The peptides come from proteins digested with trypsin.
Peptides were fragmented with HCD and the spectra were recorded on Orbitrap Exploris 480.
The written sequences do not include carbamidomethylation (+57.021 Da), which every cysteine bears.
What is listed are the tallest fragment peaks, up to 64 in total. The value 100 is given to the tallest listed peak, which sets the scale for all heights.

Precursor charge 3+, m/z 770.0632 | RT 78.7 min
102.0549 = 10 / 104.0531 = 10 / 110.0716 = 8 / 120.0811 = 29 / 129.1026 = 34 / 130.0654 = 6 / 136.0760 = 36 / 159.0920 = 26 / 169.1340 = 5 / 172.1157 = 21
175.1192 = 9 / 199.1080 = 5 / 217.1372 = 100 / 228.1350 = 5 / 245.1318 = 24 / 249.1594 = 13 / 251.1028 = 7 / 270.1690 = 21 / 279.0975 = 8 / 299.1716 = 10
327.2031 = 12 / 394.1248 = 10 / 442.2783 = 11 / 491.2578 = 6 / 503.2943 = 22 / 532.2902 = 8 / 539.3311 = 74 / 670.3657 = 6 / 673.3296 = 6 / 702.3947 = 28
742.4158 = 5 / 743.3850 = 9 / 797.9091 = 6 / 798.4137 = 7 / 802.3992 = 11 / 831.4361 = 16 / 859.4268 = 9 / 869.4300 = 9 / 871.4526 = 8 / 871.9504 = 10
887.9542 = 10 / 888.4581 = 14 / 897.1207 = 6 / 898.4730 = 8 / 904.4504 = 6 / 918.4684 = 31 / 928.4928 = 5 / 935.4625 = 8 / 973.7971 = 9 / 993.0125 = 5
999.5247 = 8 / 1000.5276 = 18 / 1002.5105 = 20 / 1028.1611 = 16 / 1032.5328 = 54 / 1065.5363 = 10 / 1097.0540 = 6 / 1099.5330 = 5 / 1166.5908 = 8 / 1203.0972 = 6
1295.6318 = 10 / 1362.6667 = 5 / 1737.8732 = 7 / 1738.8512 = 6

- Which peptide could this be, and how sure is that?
  * MIPTKPM[Oxidation]VVETFSEYPPLGR: near certain

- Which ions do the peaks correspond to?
  102.0549 is Imm-E, 104.0531 is Imm-M, 120.0811 is Imm-F, 136.0760 is Imm-Y, 175.1192 is y1, 199.1080 is internal-PT, 217.1372 is a2, 245.1318 is b2, 270.1690 is y5^2+, 327.2031 is internal-PTK, 442.2783 is y4, 539.3311 is y5, 702.3947 is y6, 831.4361 is y7, 869.4300 is y15^2+, 918.4684 is y8, 1000.5276 is y18-64^2+, 1032.5328 is y18^2+, 1065.5363 is y9, 1166.5908 is y10, 1295.6318 is y11

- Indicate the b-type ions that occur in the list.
  b2.

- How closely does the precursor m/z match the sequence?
  The deviation from the calculated m/z of 770.0620 is +1.5 ppm.

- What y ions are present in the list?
  y1, y4, y5, y6, y7, y8, y9, y10, y11, y15 and y18.